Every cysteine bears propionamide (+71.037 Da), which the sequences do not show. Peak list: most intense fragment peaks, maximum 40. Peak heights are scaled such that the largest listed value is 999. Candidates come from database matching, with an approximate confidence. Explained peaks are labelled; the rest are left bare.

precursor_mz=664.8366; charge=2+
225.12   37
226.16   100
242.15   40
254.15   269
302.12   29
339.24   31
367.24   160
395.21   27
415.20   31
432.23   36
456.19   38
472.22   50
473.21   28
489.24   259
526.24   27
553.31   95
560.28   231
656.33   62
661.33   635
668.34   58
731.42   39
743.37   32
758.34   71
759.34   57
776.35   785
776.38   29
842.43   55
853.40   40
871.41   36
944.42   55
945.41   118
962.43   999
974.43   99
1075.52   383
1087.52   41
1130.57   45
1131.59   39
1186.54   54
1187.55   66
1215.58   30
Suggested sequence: unidentified

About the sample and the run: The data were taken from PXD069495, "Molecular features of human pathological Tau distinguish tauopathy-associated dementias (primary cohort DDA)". Species of origin: Homo sapiens. The digestion used trypsin. The instrument in this experiment was timsTOF Pro.